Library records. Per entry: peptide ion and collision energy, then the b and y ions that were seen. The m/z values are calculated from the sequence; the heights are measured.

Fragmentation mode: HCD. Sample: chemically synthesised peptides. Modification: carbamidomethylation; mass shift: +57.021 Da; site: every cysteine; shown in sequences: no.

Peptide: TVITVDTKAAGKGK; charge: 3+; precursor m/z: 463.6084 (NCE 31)
147.113	18	y1+
201.123	37	b2+
204.134	10	y2+
314.207	3	b3+
330.214	2	y7++
332.229	2	y3+
380.737	9	y8++
389.251	4	y4+
429.750	1	b8++
438.251	8	y9++
460.288	5	y5+
487.785	18	y10++
500.787	1	b10++
529.298	9	b11++
531.325	13	y6+
538.309	53	y11++
594.851	100	y12++
644.385	4	y13++
659.420	5	y7+
760.468	8	y8+
858.493	2	b8+
875.495	13	y9+
974.563	7	y10+
1075.611	3	y11+

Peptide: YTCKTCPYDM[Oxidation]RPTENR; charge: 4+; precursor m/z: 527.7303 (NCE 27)
175.119	7	y1+
265.118	18	b2+
289.162	5	y2+
327.649	2	b5++
407.665	4	b6++
432.200	17	y10+++
456.191	2	b7++
460.224	41	y7++
485.543	4	y11+++
517.738	18	y8++
519.226	6	y12+++
519.252	7	y4+
561.924	8	y13+++
595.236	2	b9++
599.269	10	y9++
615.268	100	y14+++
616.305	11	y5+
647.796	64	y10++
648.950	88	y15+++
654.292	2	b5+
727.811	13	y11++
778.335	28	y12++
814.322	5	b6+
842.383	9	y13++

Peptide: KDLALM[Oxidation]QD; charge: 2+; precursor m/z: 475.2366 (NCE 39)
134.045	71	y1+
244.129	57	b2+
262.103	28	y2+
344.689	2	b6++
357.213	47	b3+
409.139	20	y3+
428.250	56	b4+
541.334	100	b5+
688.370	8	b6+

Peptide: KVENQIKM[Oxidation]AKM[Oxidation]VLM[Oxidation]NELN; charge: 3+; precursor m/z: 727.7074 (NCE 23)
133.061	82	y1+
246.145	52	y2+
357.213	2	b3+
375.187	4	y3+
489.230	4	y4+
529.787	2	b9++
593.834	6	b10++
599.315	4	b5+
636.266	6	y5+
667.352	4	b11++
712.399	10	b6+
716.886	18	b12++
749.350	4	y6+
773.428	22	b13++
840.494	2	b7+
846.946	28	b14++
903.967	18	b15++
912.954	2	y15++
968.489	100	b16++
977.476	4	y16++
1025.031	52	b17++
1027.010	8	y17++

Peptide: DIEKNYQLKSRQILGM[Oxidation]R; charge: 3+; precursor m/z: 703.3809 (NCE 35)
175.119	83	y1+
229.118	100	b2+
358.161	17	b3+
488.771	11	y8++
492.260	6	y4+
552.819	11	y9++
609.361	28	y10++
673.390	28	y11++
754.922	44	y12++
811.943	72	y13++
875.991	28	y14++
940.512	28	y15++

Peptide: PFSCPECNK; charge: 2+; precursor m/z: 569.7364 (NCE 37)
147.113	8	y1+
245.128	32	b2+
261.156	14	y2+
332.160	16	b3+
404.160	18	y6++
421.186	43	y3+
492.191	10	b4+
550.229	8	y4+
647.282	100	y5+
807.312	16	y6+
894.344	37	y7+
1041.413	22	y8+

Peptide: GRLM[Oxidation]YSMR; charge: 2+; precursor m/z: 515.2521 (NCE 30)
175.119	100	y1+
214.130	20	b2+
306.159	9	y2+
362.676	5	b6++
393.191	13	y3+
408.691	14	y6++
474.249	45	b4+
486.741	4	y7++
556.255	35	y4+
637.313	5	b5+
703.290	14	y5+
724.345	23	b6+
816.374	20	y6+
855.385	24	b7+

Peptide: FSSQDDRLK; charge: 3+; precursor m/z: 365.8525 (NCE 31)
147.113	26	y1+
208.653	7	y3++
235.108	7	b2+
260.197	7	y2+
266.166	13	y4++
323.680	1	y5++
387.709	12	y6++
416.298	31	y3+
431.225	34	y7++
474.741	27	y8++
531.325	55	y4+
646.352	100	y5+
774.410	41	y6+
861.442	8	y7+

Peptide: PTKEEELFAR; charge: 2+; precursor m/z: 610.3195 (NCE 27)
175.119	22	y1+
199.108	23	b2+
246.156	9	y2+
327.203	18	b3+
393.224	11	y3+
456.245	22	b4+
506.309	13	y4+
511.269	86	y8++
561.793	60	y9++
585.288	11	b5+
635.351	25	y5+
714.330	10	b6+
764.394	56	y6+
893.436	100	y7+
1021.531	56	y8+
1122.579	27	y9+

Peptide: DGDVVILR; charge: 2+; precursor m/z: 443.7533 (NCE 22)
173.056	13	b2+
175.119	6	y1+
288.083	59	b3+
288.203	10	y2+
300.216	3	y5++
387.151	21	b4+
401.287	46	y3+
486.219	9	b5+
500.355	100	y4+
599.304	2	b6+
599.424	31	y5+
714.451	15	y6+
771.472	1	y7+

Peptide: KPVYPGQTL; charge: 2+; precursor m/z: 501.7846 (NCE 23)
132.102	23	y1+
226.155	5	b2+
233.150	68	y2+
321.684	1	b6++
325.223	21	b3+
361.208	1	y3+
385.713	16	b7++
418.230	2	y4+
436.237	54	b8++
488.287	66	b4+
515.282	49	y5+
585.340	4	b5+
642.361	12	b6+
678.346	17	y6+
770.420	100	b7+
871.467	41	b8+

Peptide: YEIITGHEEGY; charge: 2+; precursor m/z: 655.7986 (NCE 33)
182.081	11	y1+
239.103	8	y2+
293.113	100	b2+
406.197	15	b3+
497.188	1	y4+
634.247	14	y5+
691.268	14	y6+
792.316	34	y7+
814.409	1	b7+
905.400	24	y8+
943.452	3	b8+
1018.484	22	y9+
1072.495	2	b9+
1129.516	4	b10+
1147.527	4	y10+

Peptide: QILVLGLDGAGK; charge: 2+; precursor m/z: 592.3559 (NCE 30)
147.113	4	y1+
204.134	14	y2+
242.150	34	b2+
275.171	4	y3+
332.193	29	y4+
355.234	19	b3+
365.708	2	y8++
447.220	16	y5+
454.302	9	b4+
560.304	10	y6+
567.386	1	b5+
617.325	93	y7+
730.409	100	y8+
829.478	46	y9+
942.562	71	y10+
1055.646	3	y11+

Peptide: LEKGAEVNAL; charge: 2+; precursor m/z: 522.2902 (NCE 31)
132.102	99	y1+
203.139	95	y2+
243.134	37	b2+
314.669	9	b6++
317.182	13	y3+
364.203	14	b7++
371.229	9	b3+
421.224	48	b8++
456.743	21	b9++
499.287	20	b5+
628.330	86	b6+
727.398	90	b7+
801.446	32	y8+
841.441	100	b8+
912.479	47	b9+